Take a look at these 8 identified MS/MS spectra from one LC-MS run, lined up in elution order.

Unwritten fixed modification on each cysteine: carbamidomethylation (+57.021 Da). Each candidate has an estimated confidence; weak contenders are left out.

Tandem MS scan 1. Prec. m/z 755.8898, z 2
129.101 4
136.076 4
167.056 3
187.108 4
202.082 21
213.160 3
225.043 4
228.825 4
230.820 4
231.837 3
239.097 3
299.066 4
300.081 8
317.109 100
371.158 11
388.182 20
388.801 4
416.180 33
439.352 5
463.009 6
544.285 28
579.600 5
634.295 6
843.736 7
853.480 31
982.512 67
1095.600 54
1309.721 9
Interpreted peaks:
853.480: y7
982.512: y8
1095.600: y9
1309.721: y11
202.082: b2
317.109: b3
416.180: b4
129.101: y1-H2O
300.081: b3-NH3
388.182: a4
213.160: internal VI
136.076: imm. Y
Best hit: SNDVIESTNYLKK
Match confidence: 90%
Mods: none | Chemical formula: C65H107N17O24 | Error: -1.6 ppm | Matched intensity: 78% | Measured neutral mass: 1509.765 Da | Order taken from the database: S1-N2, S7-K13

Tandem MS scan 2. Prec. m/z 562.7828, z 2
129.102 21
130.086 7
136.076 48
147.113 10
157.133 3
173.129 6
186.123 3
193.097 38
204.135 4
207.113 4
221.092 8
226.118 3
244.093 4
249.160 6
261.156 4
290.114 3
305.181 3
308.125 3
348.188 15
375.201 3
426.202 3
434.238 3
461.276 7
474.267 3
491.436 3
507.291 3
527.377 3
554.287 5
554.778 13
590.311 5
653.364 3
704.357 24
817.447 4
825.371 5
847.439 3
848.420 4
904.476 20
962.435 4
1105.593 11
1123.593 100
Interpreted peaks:
147.113: y1
261.156: y2
348.188: y3
461.276: y4
590.311: y5
704.357: y6
817.447: y7
904.476: y8
221.092: b2
308.125: b3
129.102: y1-H2O
130.086: y1-NH3
290.114: b3-H2O
193.097: a2
244.093: internal NE
136.076: imm. Y
Best hit: GYSINEISNK
Match confidence: 99%
Mods: none | Chemical formula: C48H77N13O18 | Error: +0.1 ppm | Matched intensity: 53% | Measured neutral mass: 1123.551 Da | Order taken from the database: G1-Y2

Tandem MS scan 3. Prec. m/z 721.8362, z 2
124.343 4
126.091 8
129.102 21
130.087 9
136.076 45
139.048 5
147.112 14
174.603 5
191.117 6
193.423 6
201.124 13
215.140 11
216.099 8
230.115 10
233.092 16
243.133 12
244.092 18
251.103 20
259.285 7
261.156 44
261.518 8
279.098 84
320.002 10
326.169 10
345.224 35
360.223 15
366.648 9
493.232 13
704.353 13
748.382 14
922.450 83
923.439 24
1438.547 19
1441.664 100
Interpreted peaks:
147.112: y1
261.156: y2
360.223: y3
748.382: y7
922.450: y9
279.098: b2
129.102: y1-H2O
130.087: y1-NH3
251.103: a2
215.140: internal LE-CO
243.133: internal LE
136.076: imm. Y
Best hit: YDLESSSSVDVNK
Match confidence: 99%
Mods: none | Chemical formula: C60H95N15O26 | Error: +0.4 ppm | Matched intensity: 52% | Measured neutral mass: 1441.658 Da | Order taken from the database: Y1-D2, L3-E4, S7-D10

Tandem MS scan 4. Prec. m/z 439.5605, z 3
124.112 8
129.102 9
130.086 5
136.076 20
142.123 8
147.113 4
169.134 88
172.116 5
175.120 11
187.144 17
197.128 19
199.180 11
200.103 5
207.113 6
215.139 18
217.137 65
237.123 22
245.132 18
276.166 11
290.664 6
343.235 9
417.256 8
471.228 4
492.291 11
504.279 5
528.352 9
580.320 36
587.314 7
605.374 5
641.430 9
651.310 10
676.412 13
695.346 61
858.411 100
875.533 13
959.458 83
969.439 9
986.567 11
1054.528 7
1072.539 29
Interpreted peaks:
175.120: y1
417.256: y3
580.320: y4
290.664: y4++
695.346: y5
858.411: y6
959.458: y7
1072.539: y8
245.132: b2
471.228: y7-H2O++
1054.528: y8-H2O
217.137: a2
187.144: internal LT-CO
197.128: internal LT-H2O
215.139: internal LT
136.076: imm. Y
Best hit: LMLTYDYNKR
Match confidence: 99%
Mods: none | Chemical formula: C59H93N15O17S | Error: +0.2 ppm | Matched intensity: 63% | Measured neutral mass: 1315.660 Da | Order taken from the database: L1-M2, N8-K9

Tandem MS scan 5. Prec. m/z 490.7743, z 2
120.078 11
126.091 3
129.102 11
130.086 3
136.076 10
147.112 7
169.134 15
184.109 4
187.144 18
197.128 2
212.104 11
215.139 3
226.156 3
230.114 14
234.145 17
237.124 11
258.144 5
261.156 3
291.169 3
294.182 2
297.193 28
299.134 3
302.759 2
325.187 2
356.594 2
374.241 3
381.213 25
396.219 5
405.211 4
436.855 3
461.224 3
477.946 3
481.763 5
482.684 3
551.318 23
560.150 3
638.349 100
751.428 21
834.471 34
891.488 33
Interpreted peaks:
147.112: y1
234.145: y2
381.213: y3
551.318: y5
638.349: y6
751.428: y7
230.114: b3
129.102: y1-H2O
130.086: y1-NH3
834.471: y8-H2O
891.488: y9-H2O
212.104: b3-H2O
325.187: b4-H2O
481.763: prec-H2O++
187.144: internal TI-CO
197.128: internal TI-H2O
215.139: internal TI
258.144: internal ISG
405.211: internal SGIF
Best hit: AGTISGIFSK
Match confidence: 99%
Mods: none | Chemical formula: C44H73N11O14 | Error: +0.2 ppm | Matched intensity: 73% | Measured neutral mass: 979.534 Da | Order taken from the database: A1-T3, G6-I7

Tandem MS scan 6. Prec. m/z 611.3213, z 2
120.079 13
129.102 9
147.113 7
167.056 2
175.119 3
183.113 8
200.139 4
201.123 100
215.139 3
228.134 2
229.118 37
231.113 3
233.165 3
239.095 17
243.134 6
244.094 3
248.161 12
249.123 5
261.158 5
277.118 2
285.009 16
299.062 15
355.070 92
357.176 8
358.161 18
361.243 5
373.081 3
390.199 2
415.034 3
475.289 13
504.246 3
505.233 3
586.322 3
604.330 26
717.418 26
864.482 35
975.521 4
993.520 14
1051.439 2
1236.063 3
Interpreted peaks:
147.113: y1
248.161: y2
361.243: y3
475.289: y4
604.330: y5
717.418: y6
864.482: y7
993.520: y8
229.118: b2
358.161: b3
505.233: b4
129.102: y1-H2O
586.322: y5-H2O
975.521: y8-H2O
201.123: a2
200.139: internal NI-CO
215.139: internal IT
228.134: internal NI
233.165: internal FI-CO
243.134: internal LE
244.094: internal EN
249.123: internal EF-CO
261.158: internal FI
277.118: internal EF
357.176: internal IEN
504.246: internal FIEN
120.079: imm. F
Best hit: DLEFIENITK
Match confidence: 99%
Mods: none | Chemical formula: C55H88N12O19 | Error: -0.7 ppm | Matched intensity: 69% | Measured neutral mass: 1220.628 Da | Order taken from the database: D1-L2

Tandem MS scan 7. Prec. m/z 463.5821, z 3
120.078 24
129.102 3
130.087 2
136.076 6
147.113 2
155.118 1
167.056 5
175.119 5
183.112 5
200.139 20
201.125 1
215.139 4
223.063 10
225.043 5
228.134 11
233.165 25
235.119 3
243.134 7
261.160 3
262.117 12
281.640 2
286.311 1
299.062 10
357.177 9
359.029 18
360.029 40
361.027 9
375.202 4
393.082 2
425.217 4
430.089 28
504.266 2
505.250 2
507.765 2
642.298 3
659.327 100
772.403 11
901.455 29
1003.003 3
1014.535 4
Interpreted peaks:
175.119: y1
425.217: y3
281.640: y4++
659.327: y5
772.403: y6
901.455: y7
1014.535: y8
507.765: y8++
261.160: b2
375.202: b3
642.298: y5-NH3
233.165: a2
200.139: internal NI-CO
215.139: internal IE-CO
228.134: internal NI
235.119: internal PH
243.134: internal IE
262.117: internal FN
357.177: internal NIE
120.078: imm. F
136.076: imm. Y
Best hit: IFNIEIPHSYR
Match confidence: 99%
Mods: none | Chemical formula: C65H97N17O17 | Error: -0.3 ppm | Matched intensity: 66% | Measured neutral mass: 1387.724 Da | Order taken from the database: I1-F2, S9-Y10

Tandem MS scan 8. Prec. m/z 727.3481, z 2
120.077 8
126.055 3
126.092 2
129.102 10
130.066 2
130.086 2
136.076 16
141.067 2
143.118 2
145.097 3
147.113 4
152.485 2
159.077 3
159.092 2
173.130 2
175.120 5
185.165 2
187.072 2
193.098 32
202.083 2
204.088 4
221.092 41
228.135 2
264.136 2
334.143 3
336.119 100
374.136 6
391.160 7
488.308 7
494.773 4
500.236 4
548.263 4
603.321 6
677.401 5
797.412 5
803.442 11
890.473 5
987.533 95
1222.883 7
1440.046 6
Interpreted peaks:
147.113: y1
488.308: y4
803.442: y7
890.473: y8
987.533: y9
221.092: b2
336.119: b3
129.102: y1-H2O
130.086: y1-NH3
193.098: a2
500.236: internal PSSLD
136.076: imm. Y
Best hit: GYDMPSSLDDLLK
Match confidence: 99%
Mods: none | Chemical formula: C63H100N14O23S | Error: +0.7 ppm | Matched intensity: 76% | Measured neutral mass: 1452.682 Da | Order taken from the database: G1-Y2, S7-D9, D10-L12

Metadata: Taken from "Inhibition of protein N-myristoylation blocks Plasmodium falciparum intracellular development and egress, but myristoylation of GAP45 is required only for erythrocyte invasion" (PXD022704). Species: Plasmodium falciparum 3D7. The study tests how inhibiting N-myristoyltransferase with IMP-1002 during schizogony affects protein myristoylation in synchronized blood-stage Plasmodium falciparum. Parasites were metabolically labelled with the myristic acid analogue YnMyr for 11 hours (34 to 45 hours post-invasion) in the presence of IMP-1002 or DMSO. Labelled proteins were click-tagged, enriched on neutravidin and quantified label-free, with 3 biological replicates each injected 3 times. Saponin-lysed parasites; YnMyr-labelled proteins clicked to AzTB biotin, neutravidin-enriched, reduced, alkylated, on-bead trypsin digested, StageTip desalted; nanoLC C18 50 cm, Q Exactive DDA HCD, label-free quantification. Recorded for this sample: strain: 3D7; material: schizont-stage parasites (saponin-lysed infected erythrocytes); treatment: vehicle (DMSO); time: 11 hours labelling, 34 to 45 hours post-invasion; medium: RPMI 1640 with Albumax II; extract: YnMyr-labelled proteins, neutravidin enriched. The digesting enzyme was trypsin. Mass spectrometer used: Q Exactive.